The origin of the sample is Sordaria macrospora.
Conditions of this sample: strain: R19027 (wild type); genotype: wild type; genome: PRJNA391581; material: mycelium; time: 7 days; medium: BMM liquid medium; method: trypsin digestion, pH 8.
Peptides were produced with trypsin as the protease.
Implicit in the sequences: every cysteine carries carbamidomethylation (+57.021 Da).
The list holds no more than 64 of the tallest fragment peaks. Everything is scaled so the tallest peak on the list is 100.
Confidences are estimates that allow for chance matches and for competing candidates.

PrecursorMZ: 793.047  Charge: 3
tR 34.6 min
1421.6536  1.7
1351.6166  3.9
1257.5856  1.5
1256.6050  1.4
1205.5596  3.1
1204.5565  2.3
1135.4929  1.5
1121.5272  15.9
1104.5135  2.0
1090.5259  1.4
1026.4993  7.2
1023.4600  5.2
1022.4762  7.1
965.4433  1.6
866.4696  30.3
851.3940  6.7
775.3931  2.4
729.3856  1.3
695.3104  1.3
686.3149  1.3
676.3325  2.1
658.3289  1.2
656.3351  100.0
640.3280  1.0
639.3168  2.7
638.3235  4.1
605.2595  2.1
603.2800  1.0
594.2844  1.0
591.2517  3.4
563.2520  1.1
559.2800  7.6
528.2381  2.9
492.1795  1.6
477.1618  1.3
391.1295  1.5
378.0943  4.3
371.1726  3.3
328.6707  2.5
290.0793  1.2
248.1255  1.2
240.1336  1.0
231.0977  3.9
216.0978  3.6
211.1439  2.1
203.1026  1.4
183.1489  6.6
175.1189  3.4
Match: NTNIHDGVNGVTECPIPPNGGSK
Match probability: 0.90
Modified residues: only the fixed ones
Bond coverage: 10 of 22
Source protein: laccase (SMACR_06098, A0A8S8ZT16)
Location: 151-173
Neutral mass: 2376.119 Da
Residues the ladder does not order: N1-T2, N3-D6, G7-V8, T12-E13, P15-I16, P18-K23
Ion assignments: PI-CO internal at 183.1489, TE-CO internal at 203.1026, PI internal at 211.1439, b(2) at 216.0978, TE internal at 231.0977, EC internal at 290.0793, y(7)^2 at 328.6707, CPI internal at 371.1726, TEC internal at 391.1295, y(6) at 559.2800, b(5)-NH3 at 563.2520, b(12)-NH3^2 at 603.2800, y(7)-H2O at 638.3235, y(7)-NH3 at 639.3168, y(7) at 656.3351, b(6) at 695.3104, b(8) at 851.3940, y(9) at 866.4696, b(9) at 965.4433, b(10) at 1022.4762, y(10) at 1026.4993, b(11)-NH3 at 1104.5135, b(11) at 1121.5272, b(12)-H2O at 1204.5565, b(12)-NH3 at 1205.5596, y(12) at 1256.6050, b(13) at 1351.6166